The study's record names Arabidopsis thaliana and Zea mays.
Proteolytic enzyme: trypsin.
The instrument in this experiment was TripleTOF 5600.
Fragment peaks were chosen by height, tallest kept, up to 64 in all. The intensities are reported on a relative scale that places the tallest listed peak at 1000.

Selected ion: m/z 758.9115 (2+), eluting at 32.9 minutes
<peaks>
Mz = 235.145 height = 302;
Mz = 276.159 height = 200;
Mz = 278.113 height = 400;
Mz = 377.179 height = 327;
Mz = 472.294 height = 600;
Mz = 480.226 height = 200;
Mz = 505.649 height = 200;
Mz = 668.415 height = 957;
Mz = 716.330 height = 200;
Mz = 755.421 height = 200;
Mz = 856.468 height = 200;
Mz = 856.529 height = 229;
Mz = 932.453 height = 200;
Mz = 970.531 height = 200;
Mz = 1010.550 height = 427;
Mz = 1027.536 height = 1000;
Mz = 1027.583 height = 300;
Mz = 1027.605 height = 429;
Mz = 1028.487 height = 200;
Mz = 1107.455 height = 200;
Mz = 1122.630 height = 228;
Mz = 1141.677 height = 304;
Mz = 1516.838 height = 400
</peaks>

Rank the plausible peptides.
VYNLGNTSPVPVTR, 0.99

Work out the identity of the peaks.
- a2, 235.15
- y2, 276.16
- YN internal, 278.11
- b3, 377.18
- y4, 472.29
- y6, 668.42
- y7, 755.42
- y8, 856.47
- y9, 970.53
- y10-NH3, 1010.55
- y10, 1027.54
- b10-NH3, 1028.49
- y11-H2O, 1122.63

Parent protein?
UDP-glucuronate 4-epimerase (GAE6_2, A0A3L6E3Y3, Zea mays), residues 380 to 393; number of other genes with the same peptide: 4.

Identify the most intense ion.
It is y10 at m/z 1027.536: the last 10 residues (GNTSPVPVTR), charge 1+.

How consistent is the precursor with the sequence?
m/z (calc) = 758.9095; error = +2.6 ppm.